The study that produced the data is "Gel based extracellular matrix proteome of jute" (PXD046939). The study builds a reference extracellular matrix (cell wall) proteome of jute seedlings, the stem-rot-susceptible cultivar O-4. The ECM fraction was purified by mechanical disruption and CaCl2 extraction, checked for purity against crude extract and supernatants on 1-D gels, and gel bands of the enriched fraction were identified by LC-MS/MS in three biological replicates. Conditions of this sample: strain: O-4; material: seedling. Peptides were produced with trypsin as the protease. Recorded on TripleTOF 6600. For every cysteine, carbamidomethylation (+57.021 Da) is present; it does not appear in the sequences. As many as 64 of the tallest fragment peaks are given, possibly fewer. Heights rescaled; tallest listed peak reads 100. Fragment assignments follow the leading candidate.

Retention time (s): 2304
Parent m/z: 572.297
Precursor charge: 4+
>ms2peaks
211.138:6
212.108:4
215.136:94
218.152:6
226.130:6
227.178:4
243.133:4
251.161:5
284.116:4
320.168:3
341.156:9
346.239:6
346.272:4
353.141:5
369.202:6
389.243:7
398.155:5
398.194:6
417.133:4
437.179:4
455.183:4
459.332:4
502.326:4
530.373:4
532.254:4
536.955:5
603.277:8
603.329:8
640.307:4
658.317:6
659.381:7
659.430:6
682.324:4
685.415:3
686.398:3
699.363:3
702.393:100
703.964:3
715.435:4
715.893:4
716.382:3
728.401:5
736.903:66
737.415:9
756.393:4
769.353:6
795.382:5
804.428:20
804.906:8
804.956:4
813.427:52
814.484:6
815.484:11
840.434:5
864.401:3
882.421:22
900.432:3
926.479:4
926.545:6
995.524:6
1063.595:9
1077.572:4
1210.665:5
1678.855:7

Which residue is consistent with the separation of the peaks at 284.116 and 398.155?
That is a gap of 114.039, so it matches asparagine (N) (residue mass 114.043).

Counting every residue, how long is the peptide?
It contains 20 residues.

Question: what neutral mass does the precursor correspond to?
Result 2285.159 Da; calc: (m/z − 1.00728) × 4.

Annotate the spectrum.
m/z 369.20: y3
m/z 532.25: y4
m/z 603.28: y5
m/z 716.38: y6
m/z 813.43: y7
m/z 926.55: y8
m/z 1063.60: y9
m/z 1210.67: y10
m/z 804.43: y13++
m/z 1678.86: y14
m/z 284.12: b3
m/z 398.16: b4
m/z 699.36: y6-NH3
m/z 795.38: internal-PNWFHL

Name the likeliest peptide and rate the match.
{"GPENPIAPNWFHLPIAYHGR": "99%"}

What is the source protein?
Fumarylacetoacetase (COLO4_31878, A0A1R3H374), residues 147 to 166.

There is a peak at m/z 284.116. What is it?
Ion: b3. m/z: 284.116. Corresponds to the first 3 residues (GPE), charge 1+.

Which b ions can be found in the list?
b3 and b4.

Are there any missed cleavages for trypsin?
No, none.